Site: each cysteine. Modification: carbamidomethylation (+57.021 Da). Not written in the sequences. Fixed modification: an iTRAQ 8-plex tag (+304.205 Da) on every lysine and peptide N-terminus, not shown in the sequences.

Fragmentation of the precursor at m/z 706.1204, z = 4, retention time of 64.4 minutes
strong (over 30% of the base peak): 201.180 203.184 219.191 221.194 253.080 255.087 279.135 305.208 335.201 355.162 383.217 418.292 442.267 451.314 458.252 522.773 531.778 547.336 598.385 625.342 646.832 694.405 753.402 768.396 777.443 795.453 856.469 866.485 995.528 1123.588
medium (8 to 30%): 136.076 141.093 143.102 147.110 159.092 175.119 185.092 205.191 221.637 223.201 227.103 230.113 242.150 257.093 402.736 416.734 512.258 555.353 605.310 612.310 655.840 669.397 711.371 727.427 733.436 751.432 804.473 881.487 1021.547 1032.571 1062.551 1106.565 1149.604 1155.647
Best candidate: HLNYTEFTQFLQELQLEHAR
ID confidence: very strong, 99%
Could also be: none close
Intensity explained: 37%
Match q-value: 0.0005
Organism: Sus scrofa
Observed mass: 2820.452 Da
Stretches of unproven order: T5-E6, Q9-L11, H18-A19
Assigned peaks:
136.076 → immonium Y
175.119 → y1
221.637 → b1(2+)
335.201 → b3(2+)
383.217 → y3
416.734 → b4(2+)
442.267 → b1
458.252 → b5-H2O(2+)
512.258 → y4
522.773 → b6-H2O(2+)
531.778 → b6(2+)
555.353 → b2
605.310 → b7(2+)
625.342 → y5
646.832 → b8-H2O(2+)
655.840 → b8(2+)
669.397 → b3
753.402 → y6
866.485 → y7
995.528 → y8
1062.551 → b6
1106.565 → y9-NH3
1123.588 → y9
Another precursor seems to contribute: IEFTPEQIEEFK [z=3] - y1 451.314, b2 547.336, y2 598.385, b3 694.405, y3 727.427, b4 795.453, y4 856.469, b6 1021.547, b7 1149.604

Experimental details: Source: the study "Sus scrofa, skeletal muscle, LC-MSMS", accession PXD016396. The sample is from Sus scrofa domesticus. The sample: run type: fraction series; strain: Duroc x Landrace x Large White crossbred; material: longissimus dorsi skeletal muscle; multiplexed diets: control (1.31% lysine), lysine deficiency (0.83% lysine), lysine rescue, pooled reference; fraction: 10. Digestion: trypsin. These are HCD spectra acquired on Orbitrap Fusion.